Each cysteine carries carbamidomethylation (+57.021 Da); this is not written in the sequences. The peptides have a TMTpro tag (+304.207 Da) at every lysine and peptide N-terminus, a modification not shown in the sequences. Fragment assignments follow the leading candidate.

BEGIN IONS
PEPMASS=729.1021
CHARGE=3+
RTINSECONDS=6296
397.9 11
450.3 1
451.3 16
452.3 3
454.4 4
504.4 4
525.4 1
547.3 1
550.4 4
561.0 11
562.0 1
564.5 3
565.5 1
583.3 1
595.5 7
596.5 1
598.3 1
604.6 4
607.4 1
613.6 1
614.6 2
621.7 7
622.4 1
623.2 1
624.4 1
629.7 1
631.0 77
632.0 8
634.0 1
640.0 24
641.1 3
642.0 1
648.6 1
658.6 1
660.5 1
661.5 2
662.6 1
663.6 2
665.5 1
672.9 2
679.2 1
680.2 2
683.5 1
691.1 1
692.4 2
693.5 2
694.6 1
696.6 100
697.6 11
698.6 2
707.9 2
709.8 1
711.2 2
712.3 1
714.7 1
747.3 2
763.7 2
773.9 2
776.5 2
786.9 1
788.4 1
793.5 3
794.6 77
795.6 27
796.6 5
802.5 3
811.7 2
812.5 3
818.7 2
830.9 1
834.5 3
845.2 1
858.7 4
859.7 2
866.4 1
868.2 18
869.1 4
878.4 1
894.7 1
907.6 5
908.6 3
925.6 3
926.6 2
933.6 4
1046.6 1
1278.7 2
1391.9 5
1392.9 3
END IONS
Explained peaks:
  397.9 y(4)++
  451.3 y(1)+
  452.3 y(1)+ isotope
  454.4 y(5)++
  550.4 y(2)+
  561.0 b(7)++
  595.5 b(8)-H2O++
  604.6 b(8)++
  631.0 b(9)-H2O++
  640.0 b(9)++
  696.6 b(10)++
  794.6 y(4)+
  795.6 y(4)+ isotope
  868.2 b(13)++
  907.6 y(5)+
  908.6 y(5)+ isotope
  1391.9 b(10)+
  1392.9 b(10)+ isotope
Likeliest peptide: ANFQEIISALPFVK
Certainty: 0.99
Modified residues: only the fixed ones; Calculated monoisotopic mass: 2184.2804 Da; Precursor error: +1.9 ppm; Intensity explained: 73%; Bonds covered: 6 of 13; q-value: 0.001; Protein's organism: Homo sapiens; Order taken from the database: A1-I7, P11-F12

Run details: The sample was prepared from Homo sapiens. Conditions of this sample: material: retina (macular punch inferior to fovea); mixed in multiplex: post-mortem interval 12 h and 18 h, 7 donors; fraction: high pH fraction 40% acetonitrile. The enzyme used for digestion was trypsin. Acquired on Orbitrap Eclipse with CID. Fragment tolerance: 0.5 m/z.